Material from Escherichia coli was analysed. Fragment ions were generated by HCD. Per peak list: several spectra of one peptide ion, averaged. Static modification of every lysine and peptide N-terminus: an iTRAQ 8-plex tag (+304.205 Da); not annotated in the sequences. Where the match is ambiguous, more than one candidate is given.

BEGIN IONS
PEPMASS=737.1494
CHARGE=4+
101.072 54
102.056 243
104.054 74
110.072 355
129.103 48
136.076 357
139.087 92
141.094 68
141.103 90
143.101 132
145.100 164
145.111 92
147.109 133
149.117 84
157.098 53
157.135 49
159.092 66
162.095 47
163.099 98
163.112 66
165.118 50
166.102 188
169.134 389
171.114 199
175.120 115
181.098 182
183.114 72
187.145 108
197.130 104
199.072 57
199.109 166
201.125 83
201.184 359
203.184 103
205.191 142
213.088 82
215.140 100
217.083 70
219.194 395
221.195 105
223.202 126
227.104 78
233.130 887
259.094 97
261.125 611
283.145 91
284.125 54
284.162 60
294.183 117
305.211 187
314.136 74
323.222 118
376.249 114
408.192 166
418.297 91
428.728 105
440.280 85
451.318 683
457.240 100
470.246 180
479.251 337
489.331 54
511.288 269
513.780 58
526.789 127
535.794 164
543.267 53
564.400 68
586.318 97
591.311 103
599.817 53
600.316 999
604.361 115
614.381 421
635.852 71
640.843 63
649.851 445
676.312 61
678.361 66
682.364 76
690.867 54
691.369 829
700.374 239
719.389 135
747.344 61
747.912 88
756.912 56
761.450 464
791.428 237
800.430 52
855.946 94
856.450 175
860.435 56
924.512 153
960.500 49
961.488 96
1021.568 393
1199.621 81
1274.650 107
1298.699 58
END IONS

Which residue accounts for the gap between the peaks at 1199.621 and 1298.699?
Taking the difference yields 99.078, in agreement with valine (V), residue mass 99.068.

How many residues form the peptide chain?
A total of 20 residues.

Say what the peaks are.
- 451.32: y1 +K
- 614.38: y2 +Y
- 761.45: y3 +F
- 924.51: y4 +Y
- 1021.57: y5 +P
- 511.29: y5 2+
- 586.32: y17 4+
- 376.25: b1 +A
- 489.33: b2 +I
- 604.36: b3 +D
- 719.39: b4 +D
- 856.45: b5 +H
- 428.73: b5 2+
- 479.25: b6 2+ +T
- 535.79: b7 2+ +L
- 1199.62: b8 +E
- 600.32: b8 2+
- 1298.70: b9 +V
- 649.85: b9 2+
- 700.37: b10 2+ +T
- 756.91: b11 2+ +L
- 800.43: b12 2+ +S
- 470.25: b6-H2O 2+
- 526.79: b7-H2O 2+
- 591.31: b8-H2O 2+
- 640.84: b9-H2O 2+
- 691.37: b10-H2O 2+
- 747.91: b11-H2O 2+
- 791.43: b12-H2O 2+
- 855.95: b13-H2O 2+
- 169.13: int PV-CO
- 183.11: int VT-H2O
- 187.15: int TL-CO
- 197.13: int PV
- 199.07: int SE-H2O
- 199.11: int EP-CO
- 201.13: int VT
- 215.14: int TL
- 217.08: int SE
- 227.10: int EP
- 233.13: int PY-CO
- 261.13: int PY
- 294.18: int PVP
- 314.14: int SEP
- 408.19: int PYF
- 457.24: int PVPY
- 102.06: imm E
- 110.07: imm H
- 136.08: imm Y
- 305.21: tag ion

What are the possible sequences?
AIDDHTLEVTLSEPVPYFYK (confident, 99%)